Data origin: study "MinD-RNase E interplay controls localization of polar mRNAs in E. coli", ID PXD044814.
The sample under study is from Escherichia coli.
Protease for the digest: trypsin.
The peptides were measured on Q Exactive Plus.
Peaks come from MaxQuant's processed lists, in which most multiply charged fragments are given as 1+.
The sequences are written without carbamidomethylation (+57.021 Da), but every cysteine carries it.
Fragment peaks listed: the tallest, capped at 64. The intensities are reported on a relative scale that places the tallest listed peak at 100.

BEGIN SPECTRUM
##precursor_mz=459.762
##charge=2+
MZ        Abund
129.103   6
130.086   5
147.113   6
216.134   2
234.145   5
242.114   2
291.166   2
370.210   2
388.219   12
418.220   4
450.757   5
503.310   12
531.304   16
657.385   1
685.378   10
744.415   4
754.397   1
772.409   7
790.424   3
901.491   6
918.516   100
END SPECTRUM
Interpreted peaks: y(1) = 147.113, y(2) = 234.145, y(3) = 291.166, y(4) = 388.219, b(3) = 418.220, b(4) = 531.304, b(6) = 685.378, b(7) = 772.409, y(1)-H2O = 129.103, y(1)-NH3 = 130.086, y(2)-H2O = 216.134, y(4)-H2O = 370.210, b(7)-H2O = 754.397, a(4) = 503.310, a(6) = 657.385, a(7) = 744.415, precursor-H2O^2 = 450.757, precursor = 918.516, int(PGS) = 242.114
ID: RFNIPGSK
Chance of being right: 99%
Molecular formula: C41H67N13O11 | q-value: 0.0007 | Protein's organism: Escherichia coli | Residues whose order the peaks leave open: R1-N3